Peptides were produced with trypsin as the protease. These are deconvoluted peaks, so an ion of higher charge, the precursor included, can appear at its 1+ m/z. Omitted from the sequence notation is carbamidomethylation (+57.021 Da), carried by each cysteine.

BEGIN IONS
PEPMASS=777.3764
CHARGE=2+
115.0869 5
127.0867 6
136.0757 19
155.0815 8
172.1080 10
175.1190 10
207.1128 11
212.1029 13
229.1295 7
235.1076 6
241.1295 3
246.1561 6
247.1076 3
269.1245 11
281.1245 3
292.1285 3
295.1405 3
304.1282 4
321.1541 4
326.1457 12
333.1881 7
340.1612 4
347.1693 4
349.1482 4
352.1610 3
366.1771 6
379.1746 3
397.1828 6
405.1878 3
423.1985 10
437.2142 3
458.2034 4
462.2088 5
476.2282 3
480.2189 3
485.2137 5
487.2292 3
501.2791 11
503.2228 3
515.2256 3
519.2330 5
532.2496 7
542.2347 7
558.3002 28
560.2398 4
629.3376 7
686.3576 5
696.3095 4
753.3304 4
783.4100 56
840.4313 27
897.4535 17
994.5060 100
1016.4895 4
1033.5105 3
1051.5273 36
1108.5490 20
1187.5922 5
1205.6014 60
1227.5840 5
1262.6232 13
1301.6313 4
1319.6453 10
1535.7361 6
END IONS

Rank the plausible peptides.
1. YAGGPGGPGGPGAGPASAR (high)

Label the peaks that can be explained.
127.0867 [internal-GP-CO], 136.0757 [Imm-Y], 155.0815 [internal-GP], 175.1190 [y1], 207.1128 [a2], 212.1029 [internal-GGP], 229.1295 [y2-NH3], 235.1076 [b2], 246.1561 [y2], 269.1245 [internal-GGPG], 292.1285 [b3], 321.1541 [a4], 333.1881 [y3], 349.1482 [b4], 366.1771 [internal-PGGPG], 423.1985 [internal-PGGPGG], 437.2142 [internal-PGGPGA], 485.2137 [b6-H2O], 501.2791 [y5], 503.2228 [b6], 542.2347 [b7-H2O], 558.3002 [y6], 629.3376 [y7], 686.3576 [y8], 696.3095 [b9-H2O], 753.3304 [b10-H2O], 783.4100 [y9], 840.4313 [y10], 897.4535 [y11], 994.5060 [y12], 1033.5105 [y13-H2O], 1051.5273 [y13], 1108.5490 [y14], 1187.5922 [y15-H2O], 1205.6014 [y15], 1262.6232 [y16], 1301.6313 [y17-H2O], 1319.6453 [y17]